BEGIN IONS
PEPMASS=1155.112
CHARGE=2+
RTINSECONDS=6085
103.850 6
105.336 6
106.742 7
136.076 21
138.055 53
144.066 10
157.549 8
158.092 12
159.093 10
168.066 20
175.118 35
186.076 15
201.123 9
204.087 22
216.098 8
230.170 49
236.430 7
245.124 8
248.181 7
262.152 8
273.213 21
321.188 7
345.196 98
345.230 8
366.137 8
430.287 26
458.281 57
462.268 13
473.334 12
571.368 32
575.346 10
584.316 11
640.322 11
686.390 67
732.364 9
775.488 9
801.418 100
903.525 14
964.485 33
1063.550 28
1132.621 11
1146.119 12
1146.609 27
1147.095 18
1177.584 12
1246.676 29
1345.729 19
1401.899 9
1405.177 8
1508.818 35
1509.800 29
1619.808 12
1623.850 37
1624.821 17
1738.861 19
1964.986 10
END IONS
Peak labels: y1 +R (175.118), y2 +S (262.152), y4 +SL (462.268), y5 +L (575.346), y9 (903.525), y11 +TQ (1132.621), y12 +N (1246.676), y13 +V (1345.729), y14 +Y (1508.818), y15 +D (1623.850), y16 +D (1738.861), b1 +[TMT6plex]-D (345.196), b2 +L (458.281), b3 +L (571.368), b4 +D (686.390), b5 +D (801.418), b6 +Y (964.485), b7 +V (1063.550), b8 +N (1177.584), y1-NH3 (158.092), y2-NH3 (245.124), a2 (430.287), precursor-H2O^2 (1146.119), precursor-NH3^2 (1146.609), int SL (201.123), int NT (216.098), immonium Y (136.076), intact tag (230.170)
Sequences that fit: {"[TMT6plex]-DLLDDYVNTQGASLLSLSR": "high, 99%"}
Theoretical neutral mass: 2308.2113 Da; Bond coverage: 13 of 18; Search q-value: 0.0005; From protein: Plasminogen (PLG, P06868); Position in protein: 27-45; Taxon: Bos taurus; Peptide ends: one end was not made by the enzyme

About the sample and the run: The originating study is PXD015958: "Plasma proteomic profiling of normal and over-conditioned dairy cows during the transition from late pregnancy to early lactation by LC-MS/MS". Sample source (organism): Bos taurus. Digestion: trypsin. Instrument used: Q Exactive Plus.